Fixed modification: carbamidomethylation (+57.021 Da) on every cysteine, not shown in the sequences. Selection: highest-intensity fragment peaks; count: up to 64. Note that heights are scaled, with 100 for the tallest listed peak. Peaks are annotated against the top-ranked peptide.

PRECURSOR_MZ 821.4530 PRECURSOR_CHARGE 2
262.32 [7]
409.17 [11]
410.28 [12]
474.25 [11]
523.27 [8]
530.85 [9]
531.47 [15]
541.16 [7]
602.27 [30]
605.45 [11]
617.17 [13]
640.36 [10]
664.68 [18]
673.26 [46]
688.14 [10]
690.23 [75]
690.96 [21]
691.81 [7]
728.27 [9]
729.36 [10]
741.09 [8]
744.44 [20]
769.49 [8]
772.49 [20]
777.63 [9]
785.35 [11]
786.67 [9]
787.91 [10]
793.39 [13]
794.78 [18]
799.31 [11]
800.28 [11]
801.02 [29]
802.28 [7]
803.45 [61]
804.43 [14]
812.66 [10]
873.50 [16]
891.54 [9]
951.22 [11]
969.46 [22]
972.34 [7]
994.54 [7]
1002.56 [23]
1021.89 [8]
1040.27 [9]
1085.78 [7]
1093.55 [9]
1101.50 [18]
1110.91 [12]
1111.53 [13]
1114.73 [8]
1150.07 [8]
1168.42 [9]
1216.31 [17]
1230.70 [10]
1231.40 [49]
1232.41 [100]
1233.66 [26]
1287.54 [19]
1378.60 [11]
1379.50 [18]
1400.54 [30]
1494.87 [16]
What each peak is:
| m/z | ion |
|---|---|
| 474.25 | y(4)+ |
| 531.47 | y(5)+ |
| 602.27 | y(6)+ |
| 673.26 | y(7)+ |
| 772.49 | y(8)+ |
| 873.50 | y(9)+ |
| 1002.56 | y(10)+ |
| 1101.50 | y(11)+ |
| 1287.54 | y(13)+ |
| 1400.54 | y(14)+ |
| 541.16 | b(5)+ |
| 640.36 | b(6)+ |
| 769.49 | b(7)+ |
| 969.46 | b(9)+ |
| 1111.53 | b(11)+ |
| 1168.42 | b(12)+ |
| 409.17 | b(4)-NH3+ |
| 523.27 | b(5)-H2O+ |
| 1093.55 | b(11)-H2O+ |
| 1378.60 | b(14)-H2O+ |
| 1379.50 | b(14)-NH3+ |
| 812.66 | precursor-H2O++ |
Sequences that fit: {"LQIADVETVAAGDIVK": "secure, 99%"}
Matched intensity: 33%
Cleavages seen: 10 of 15
Precursor neutral mass: 1640.891 Da

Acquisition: Sample origin: Oryza sativa. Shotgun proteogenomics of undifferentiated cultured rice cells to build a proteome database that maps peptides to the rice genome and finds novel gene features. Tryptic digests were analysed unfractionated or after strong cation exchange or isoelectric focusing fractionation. Conditions of this sample: material: undifferentiated cultured cells; extract: tryptic digest; fraction: IEF fraction 1. Proteins were subjected to digestion with trypsin. The instrument in this experiment was LTQ Orbitrap. The fragment scans are low resolution (about ±0.5 m/z).